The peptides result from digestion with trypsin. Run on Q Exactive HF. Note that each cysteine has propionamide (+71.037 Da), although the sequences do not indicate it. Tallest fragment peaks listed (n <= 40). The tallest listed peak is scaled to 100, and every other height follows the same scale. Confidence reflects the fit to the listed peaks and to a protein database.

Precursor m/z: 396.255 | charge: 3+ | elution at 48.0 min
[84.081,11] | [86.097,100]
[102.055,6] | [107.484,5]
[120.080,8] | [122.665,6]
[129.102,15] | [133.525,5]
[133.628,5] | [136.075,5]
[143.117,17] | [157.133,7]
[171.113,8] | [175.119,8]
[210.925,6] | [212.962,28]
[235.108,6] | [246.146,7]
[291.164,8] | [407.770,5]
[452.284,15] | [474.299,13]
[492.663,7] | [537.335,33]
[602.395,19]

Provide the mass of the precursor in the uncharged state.
1185.743 Da = 3 × (m/z − 1.00728).

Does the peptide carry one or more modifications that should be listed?
No modification to report.

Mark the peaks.
84.081: imm. K-NH3, 86.097: imm. L/I, 143.117: a2+, 171.113: b2+, 175.119: y1+, 452.284: y8++, 474.299: y4+, 537.335: y10++, 602.395: y5+

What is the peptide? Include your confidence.
LGISTIKVSIR
Confidence: 0.99